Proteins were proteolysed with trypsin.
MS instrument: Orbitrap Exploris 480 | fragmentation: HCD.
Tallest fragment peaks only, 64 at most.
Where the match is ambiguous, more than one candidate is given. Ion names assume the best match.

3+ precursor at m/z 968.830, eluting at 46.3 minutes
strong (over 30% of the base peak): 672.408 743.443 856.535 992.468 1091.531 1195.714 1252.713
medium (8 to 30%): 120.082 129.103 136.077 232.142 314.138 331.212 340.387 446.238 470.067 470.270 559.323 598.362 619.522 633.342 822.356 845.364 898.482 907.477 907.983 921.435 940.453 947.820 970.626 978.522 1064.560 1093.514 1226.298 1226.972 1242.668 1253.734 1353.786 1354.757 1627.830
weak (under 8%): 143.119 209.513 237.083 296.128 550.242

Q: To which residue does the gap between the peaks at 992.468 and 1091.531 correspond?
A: Gap of 99.063 observed, consistent with residue mass 99.068 for valine (V).

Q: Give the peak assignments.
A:
* 232.142 = y2 +GR
* 331.212 = y3 +V
* 446.238 = y4 +D
* 559.323 = y5 +L
* 672.408 = y6 +L
* 743.443 = y7 +A
* 856.535 = y8 +L
* 1195.714 = y11 +PEL
* 598.362 = y11++
* 1353.786 = y13 +TG
* 907.477 = y17++
* 822.356 = b7
* 921.435 = b8 +V
* 992.468 = b9 +A
* 1091.531 = b10 +V
* 898.482 = y17-H2O++
* 296.128 = int(PDT-H2O)
* 314.138 = int(PDT)
* 633.342 = int(PHEVAV)
* 907.983 = y17++ 13C

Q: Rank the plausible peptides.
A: {"GWNTPHEVAVPDTM(ox)TGPELLALLDVGR": "99%"}

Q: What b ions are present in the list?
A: b7, b8, b9 and b10.

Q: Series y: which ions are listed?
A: y2, y3, y4, y5, y6, y7, y8, y11, y13 and y17.

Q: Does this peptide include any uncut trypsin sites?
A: None.

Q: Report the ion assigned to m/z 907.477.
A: The peak at m/z 907.477 belongs to y17++, i.e. the last 17 residues (PDTMTGPELLALLDVGR), charge 2+.